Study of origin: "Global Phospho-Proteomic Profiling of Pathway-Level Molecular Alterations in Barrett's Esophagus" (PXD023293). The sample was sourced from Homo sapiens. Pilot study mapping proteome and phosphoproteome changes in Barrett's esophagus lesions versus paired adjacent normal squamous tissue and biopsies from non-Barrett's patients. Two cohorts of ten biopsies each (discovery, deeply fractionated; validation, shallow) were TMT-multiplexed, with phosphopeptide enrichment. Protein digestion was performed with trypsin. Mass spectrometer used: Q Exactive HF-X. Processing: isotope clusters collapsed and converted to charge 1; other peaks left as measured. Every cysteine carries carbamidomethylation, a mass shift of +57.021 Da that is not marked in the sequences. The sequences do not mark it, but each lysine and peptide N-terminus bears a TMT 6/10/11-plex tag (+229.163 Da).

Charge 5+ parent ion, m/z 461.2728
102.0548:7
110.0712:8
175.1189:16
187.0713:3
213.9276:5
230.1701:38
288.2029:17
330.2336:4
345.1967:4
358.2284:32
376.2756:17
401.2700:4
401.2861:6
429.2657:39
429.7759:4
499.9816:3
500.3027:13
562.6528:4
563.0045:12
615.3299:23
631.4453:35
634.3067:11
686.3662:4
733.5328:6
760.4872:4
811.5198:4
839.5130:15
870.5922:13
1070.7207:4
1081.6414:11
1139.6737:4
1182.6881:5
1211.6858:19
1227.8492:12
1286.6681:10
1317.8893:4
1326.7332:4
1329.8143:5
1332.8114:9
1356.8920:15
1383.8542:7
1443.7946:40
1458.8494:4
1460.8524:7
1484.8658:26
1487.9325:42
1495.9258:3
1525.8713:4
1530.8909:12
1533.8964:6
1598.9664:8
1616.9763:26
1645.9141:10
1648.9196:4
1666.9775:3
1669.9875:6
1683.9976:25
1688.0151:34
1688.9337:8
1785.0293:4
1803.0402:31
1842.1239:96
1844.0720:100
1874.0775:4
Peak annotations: y6 at 1487.9325, b2 at 429.2657, cleaved tag at 230.1701, y8 at 1688.0151, b1 at 358.2284, y9 at 1803.0402, y7 at 1616.9763, b4 at 615.3299, y1 at 376.2756, y5 at 1356.8920, b3 at 500.3027, y3 at 870.5922, y4 at 1227.8492, y7-H2O at 1598.9664, imm H at 110.0712, imm E at 102.0548, y8-H2O at 1669.9875, y2 at 733.5328, b5 at 686.3662, y9-H2O at 1785.0293, a1 at 330.2336, y10 at 1874.0775, a2 at 401.2700
Best match: QAADAEMEKHKK [99%]
Mods: only the fixed ones
Matched intensity: 40%
Bonds covered: 11 of 11
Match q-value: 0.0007
Source protein: Plectin (PLEC, Q15149)
Location: 2298-2309